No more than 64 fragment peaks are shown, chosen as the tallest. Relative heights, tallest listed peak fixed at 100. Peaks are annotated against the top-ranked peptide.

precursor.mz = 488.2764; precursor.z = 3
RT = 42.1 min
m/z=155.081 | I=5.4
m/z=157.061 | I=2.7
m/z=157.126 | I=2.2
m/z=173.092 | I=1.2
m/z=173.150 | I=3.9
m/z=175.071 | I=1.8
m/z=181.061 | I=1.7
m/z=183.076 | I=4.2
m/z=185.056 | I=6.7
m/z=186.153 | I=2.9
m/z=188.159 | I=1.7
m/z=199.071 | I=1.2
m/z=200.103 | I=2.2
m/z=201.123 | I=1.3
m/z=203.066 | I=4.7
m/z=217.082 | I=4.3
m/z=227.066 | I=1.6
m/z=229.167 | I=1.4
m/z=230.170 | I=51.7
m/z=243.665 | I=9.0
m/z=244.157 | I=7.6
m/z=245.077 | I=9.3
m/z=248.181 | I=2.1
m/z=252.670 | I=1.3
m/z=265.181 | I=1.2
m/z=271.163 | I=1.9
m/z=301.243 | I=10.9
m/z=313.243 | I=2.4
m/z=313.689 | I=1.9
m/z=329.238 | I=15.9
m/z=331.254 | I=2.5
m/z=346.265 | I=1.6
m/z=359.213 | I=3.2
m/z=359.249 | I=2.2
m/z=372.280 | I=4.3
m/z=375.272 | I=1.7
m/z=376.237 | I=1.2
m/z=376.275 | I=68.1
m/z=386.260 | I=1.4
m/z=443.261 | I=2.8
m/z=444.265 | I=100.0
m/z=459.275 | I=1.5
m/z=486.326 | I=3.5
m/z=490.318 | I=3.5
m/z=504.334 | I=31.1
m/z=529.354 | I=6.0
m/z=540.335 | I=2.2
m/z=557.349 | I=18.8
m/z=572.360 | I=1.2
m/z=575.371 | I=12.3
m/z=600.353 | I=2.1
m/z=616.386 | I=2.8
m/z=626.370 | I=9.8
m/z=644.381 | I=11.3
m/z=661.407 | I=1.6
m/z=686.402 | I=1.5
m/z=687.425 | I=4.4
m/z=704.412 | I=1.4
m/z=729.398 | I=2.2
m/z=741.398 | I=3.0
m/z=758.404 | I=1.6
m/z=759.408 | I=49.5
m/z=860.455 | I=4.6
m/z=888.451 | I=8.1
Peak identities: 376.28 y1+, 504.33 y2+, 252.67 y2++, 575.37 y3+, 704.41 y4+, 329.24 b1+, 444.27 b2+, 557.35 b3+, 644.38 b4+, 759.41 b5+, 888.45 b6+, 359.25 y1-NH3+, 486.33 y2-H2O+, 244.16 y2-NH3++, 686.40 y4-H2O+, 626.37 b4-H2O+, 741.40 b5-H2O+, 301.24 a1+, 529.35 a3+, 616.39 a4+, 860.46 a6+, 175.07 int(SD-CO), 185.06 int(SD-H2O), 200.10 int(AQ), 201.12 int(IS), 203.07 int(SD), 217.08 int(DE-CO), 227.07 int(DE-H2O), 245.08 int(DE), 230.17 tag ion
Peptide candidates:
  [TMT6plex]-VDISDEAQK[TMT6plex], 99%
Modified residues: a TMT 6/10/11-plex tag on the N-terminus and a TMT 6/10/11-plex tag on K9
Explained intensity: 84%
Backbone bonds with an ion: 8 of 8
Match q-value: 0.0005
Observed mass: 1461.807 Da
Residues whose order the peaks leave open: none

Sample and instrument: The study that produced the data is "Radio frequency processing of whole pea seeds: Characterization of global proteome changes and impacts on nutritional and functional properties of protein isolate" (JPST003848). Species: Lathyrus oleraceus subsp. oleraceus. The sample: material: seed protein isolate. Protein digestion was performed with trypsin. Spectra were recorded on Q Exactive using HCD fragmentation.